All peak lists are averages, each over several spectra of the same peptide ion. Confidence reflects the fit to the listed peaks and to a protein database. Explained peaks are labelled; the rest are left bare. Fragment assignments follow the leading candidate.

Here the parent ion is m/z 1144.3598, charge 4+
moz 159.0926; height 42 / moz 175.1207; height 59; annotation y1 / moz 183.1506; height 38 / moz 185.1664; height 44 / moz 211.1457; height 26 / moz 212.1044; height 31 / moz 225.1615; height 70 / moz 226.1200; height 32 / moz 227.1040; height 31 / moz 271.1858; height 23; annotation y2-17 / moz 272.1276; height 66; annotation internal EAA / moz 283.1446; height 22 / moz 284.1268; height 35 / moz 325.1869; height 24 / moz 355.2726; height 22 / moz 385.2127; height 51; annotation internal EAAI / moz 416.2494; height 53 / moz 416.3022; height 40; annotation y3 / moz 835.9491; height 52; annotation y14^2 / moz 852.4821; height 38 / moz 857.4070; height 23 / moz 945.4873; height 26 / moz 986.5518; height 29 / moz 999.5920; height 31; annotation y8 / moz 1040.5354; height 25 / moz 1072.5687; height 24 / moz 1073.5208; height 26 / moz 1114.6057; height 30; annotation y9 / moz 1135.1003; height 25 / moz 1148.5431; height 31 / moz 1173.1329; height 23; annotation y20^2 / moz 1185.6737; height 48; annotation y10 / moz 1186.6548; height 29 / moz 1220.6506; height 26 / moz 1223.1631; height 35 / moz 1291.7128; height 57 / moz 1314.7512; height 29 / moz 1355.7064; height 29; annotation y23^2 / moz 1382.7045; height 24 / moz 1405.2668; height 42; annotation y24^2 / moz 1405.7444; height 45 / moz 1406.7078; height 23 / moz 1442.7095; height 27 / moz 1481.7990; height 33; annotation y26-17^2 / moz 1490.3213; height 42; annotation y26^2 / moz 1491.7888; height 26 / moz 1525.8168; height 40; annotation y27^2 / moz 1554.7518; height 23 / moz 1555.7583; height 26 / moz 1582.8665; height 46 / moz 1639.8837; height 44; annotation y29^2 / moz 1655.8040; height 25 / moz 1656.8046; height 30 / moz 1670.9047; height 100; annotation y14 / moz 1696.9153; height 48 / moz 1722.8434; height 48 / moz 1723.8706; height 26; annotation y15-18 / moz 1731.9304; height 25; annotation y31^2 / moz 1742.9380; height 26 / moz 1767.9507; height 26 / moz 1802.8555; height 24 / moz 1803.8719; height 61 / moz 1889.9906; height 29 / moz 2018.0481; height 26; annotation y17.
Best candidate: VAVIGGGN[Deamidated]SGVEAAIDLAGIVEHVTLLEFAPEMKADQVLQN[Deamidated]KLR 90%
Mods: deamidation on N8 and deamidation on N41
Molecular formula: C202H333N53O65S
Theoretical neutral mass: 4573.4102 Da
Explained intensity: 36%
Backbone bonds with an ion: 14 of 43
Residues the ladder does not order: V1-A13, A14-I15, D16-L17, G19-I20, E22-V24, T25-L27, E28-A30, P31-K34, Q37-N41, K42-L43

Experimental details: The sample originates from Escherichia coli. Fragment ions were generated by HCD.